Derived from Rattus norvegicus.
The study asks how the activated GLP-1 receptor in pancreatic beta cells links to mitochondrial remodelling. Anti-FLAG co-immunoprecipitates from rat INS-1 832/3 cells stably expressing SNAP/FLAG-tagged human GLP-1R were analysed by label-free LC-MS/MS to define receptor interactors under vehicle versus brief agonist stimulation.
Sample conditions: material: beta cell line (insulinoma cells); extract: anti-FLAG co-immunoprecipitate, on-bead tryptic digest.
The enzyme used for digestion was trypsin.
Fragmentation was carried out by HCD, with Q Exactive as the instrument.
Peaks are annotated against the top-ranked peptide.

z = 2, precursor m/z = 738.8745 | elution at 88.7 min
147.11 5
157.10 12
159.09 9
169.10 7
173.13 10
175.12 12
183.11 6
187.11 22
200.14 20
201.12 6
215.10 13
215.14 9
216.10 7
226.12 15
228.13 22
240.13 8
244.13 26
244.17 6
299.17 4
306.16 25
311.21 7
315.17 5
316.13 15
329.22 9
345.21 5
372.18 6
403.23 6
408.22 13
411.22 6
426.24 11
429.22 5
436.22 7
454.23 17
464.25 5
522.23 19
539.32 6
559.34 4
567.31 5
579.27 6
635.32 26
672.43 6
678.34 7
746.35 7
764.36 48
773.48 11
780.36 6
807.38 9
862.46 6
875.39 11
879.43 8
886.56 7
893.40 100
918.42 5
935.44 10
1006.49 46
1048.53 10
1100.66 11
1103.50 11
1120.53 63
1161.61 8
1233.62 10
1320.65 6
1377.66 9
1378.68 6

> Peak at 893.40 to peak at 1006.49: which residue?
The residue matching the gap of 113.09 is leucine or isoleucine (L/I), residue mass 113.08.

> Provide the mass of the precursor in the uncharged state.
1475.734 Da, where the mass equals 2 times (m/z − 1.00728).

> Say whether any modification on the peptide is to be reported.
No.

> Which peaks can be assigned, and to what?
[(175.12, "y1 +R"), (306.16, "y2 +M"), (522.23, "y4 +SE"), (635.32, "y5 +L"), (764.36, "y6 +E"), (893.40, "y7 +E"), (1006.49, "y8 +L"), (1120.53, "y9 +N"), (1233.62, "y10 +L"), (1320.65, "y11 +S"), (1377.66, "y12 +G"), (157.10, "b2 +VG"), (244.13, "b3 +S"), (746.35, "y6-H2O"), (875.39, "y7-H2O"), (1103.50, "y9-NH3"), (226.12, "b3-H2O"), (454.23, "b5-NH3"), (567.31, "b6-NH3"), (173.13, "internal SL-CO"), (183.11, "internal SL-H2O"), (200.14, "internal LN-CO"), (201.12, "internal SL"), (228.13, "internal LN"), (315.17, "internal SLN")]

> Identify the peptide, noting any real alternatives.
1) VGSLNLEELSEMR (confidence 99%)

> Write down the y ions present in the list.
y1, y2, y4, y5, y6, y7, y8, y9, y10, y11 and y12.